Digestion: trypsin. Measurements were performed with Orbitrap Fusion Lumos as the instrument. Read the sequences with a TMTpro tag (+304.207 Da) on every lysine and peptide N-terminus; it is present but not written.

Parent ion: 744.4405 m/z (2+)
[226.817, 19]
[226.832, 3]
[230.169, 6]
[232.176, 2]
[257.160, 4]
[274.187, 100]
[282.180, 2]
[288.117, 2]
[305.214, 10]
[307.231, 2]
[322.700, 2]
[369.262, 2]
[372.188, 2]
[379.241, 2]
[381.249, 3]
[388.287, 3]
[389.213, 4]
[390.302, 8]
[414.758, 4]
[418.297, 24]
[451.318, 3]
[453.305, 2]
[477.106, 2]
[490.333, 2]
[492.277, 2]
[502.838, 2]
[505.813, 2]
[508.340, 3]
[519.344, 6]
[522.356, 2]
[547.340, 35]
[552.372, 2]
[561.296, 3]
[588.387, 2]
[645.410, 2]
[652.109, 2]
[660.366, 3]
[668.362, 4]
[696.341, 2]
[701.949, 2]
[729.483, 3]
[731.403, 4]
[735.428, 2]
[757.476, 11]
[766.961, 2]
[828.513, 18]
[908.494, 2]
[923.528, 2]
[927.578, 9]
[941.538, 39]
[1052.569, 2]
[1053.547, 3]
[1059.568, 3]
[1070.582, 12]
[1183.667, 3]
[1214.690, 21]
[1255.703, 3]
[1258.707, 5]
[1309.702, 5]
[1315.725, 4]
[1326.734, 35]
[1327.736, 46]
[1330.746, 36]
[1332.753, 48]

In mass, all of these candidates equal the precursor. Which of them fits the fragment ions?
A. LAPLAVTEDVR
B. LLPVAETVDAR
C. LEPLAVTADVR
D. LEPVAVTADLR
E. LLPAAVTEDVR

C
The matched b and y ions number 5 for A, 4 for B, 13 for C, 4 for D and 5 for E.

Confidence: firm, 99%
Peak assignments: {"y2": 274.187, "y9": 941.538, "b2": 547.340, "b1": 418.297, "b9": 1214.690, "b5": 828.513, "y10": 1070.582, "b4": 757.476, "cleaved tag": 305.214, "b6": 927.578, "a1": 390.302, "a2": 519.344, "y3": 389.213, "y7": 731.403, "y2-NH3": 257.160, "y5": 561.296, "internal PLAV": 381.249, "a4": 729.483, "y10-NH3": 1053.547, "y6": 660.366, "y3-NH3": 372.188, "internal PLA": 282.180, "internal TAD": 288.117, "p-H2O^2+": 735.428, "y10-H2O": 1052.569, "y9-H2O": 923.528}